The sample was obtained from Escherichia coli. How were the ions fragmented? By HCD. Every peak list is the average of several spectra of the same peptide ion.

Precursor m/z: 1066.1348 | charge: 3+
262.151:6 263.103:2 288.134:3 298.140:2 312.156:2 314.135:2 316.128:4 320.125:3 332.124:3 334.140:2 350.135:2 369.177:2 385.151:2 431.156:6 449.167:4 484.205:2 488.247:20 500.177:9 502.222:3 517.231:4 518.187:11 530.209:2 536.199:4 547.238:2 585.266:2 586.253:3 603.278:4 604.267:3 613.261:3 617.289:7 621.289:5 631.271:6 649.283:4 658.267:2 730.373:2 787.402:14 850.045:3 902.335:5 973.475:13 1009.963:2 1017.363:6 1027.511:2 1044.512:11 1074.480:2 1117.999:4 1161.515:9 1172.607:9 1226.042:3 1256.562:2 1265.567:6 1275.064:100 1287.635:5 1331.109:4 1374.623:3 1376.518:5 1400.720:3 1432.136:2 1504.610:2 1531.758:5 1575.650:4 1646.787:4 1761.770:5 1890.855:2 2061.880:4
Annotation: 262.151 y2, 488.247 y4, 617.289 y5, 730.373 y6, 787.402 y7, 973.475 y8, 1044.512 y9, 1172.607 y10, 1287.635 y11, 1400.720 y12, 1531.758 y13, 1646.787 y14, 1890.855 y16, 1009.963 y17(2+), 1074.480 y18(2+), 1117.999 y19(2+), 1161.515 y20(2+), 1226.042 y21(2+), 1331.109 y23(2+), 1374.623 y24(2+), 1432.136 y25(2+), 334.140 b3, 449.167 b4, 536.199 b5, 649.283 b6, 1265.567 y22-H2O(2+), 316.128 b3-H2O, 431.156 b4-H2O, 518.187 b5-H2O, 631.271 b6-H2O, 621.289 a6, 263.103 internal FD, 314.135 internal PES, 320.125 internal GFD, 332.124 internal FDS-H2O, 350.135 internal FDS, 530.209 internal PESSE, 658.267 internal PESSEQ
Ranking:
* EGFDSLPESSEQEDDMLDKAWGLEPESR [confident, 99%]
Chemical formula: C135H202N34O54S; Calculated monoisotopic mass: 3195.3826 Da; Share of listed intensity explained: 52%; Protein: 2Fe-2S ferredoxin (fdx, P0A9R4); Protein positions: 57-84; Order not shown by the fragments: E1-F3, E13-D14, P25-E26, S27-R28